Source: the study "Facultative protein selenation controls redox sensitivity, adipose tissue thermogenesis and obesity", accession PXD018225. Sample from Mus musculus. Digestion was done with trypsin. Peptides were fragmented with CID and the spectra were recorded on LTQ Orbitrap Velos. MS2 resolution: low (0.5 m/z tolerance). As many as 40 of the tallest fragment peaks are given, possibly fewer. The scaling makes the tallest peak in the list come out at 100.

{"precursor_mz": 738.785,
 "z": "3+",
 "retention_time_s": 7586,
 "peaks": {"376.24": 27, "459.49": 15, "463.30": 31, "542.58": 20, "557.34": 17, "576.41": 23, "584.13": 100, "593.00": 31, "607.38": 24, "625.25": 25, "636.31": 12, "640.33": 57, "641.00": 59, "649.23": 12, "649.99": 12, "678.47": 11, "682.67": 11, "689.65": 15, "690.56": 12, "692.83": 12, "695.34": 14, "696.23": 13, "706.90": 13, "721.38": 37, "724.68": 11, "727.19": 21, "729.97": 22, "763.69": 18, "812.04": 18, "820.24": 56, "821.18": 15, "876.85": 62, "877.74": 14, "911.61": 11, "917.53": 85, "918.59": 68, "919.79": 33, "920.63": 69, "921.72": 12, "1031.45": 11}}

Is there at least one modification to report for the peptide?
Yes, specifically a TMT 6/10/11-plex tag on the N-terminus and a TMT 6/10/11-plex tag on K15.

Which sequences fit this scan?
(tmt)-LTEHFIITLPMLLSK(tmt) - almost certain

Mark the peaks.
* 376.24 = y1
* 459.49 = y6++
* 463.30 = y2
* 542.58 = b7++
* 557.34 = y8-H2O++
* 576.41 = y3
* 593.00 = b8++
* 640.33 = b9-H2O++
* 649.23 = b9++
* 763.69 = b11++
* 820.24 = b12++
* 876.85 = b13++
* 917.53 = y6

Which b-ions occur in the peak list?
b7, b8, b9, b11, b12 and b13.

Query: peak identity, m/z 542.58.
At m/z 542.58 the ion is b7++, which denotes the first 7 residues (LTEHFII), charge 2+.

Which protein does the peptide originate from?
Cohesin subunit SA-1 (Stag1, Q9D3E6), residues 567 to 581.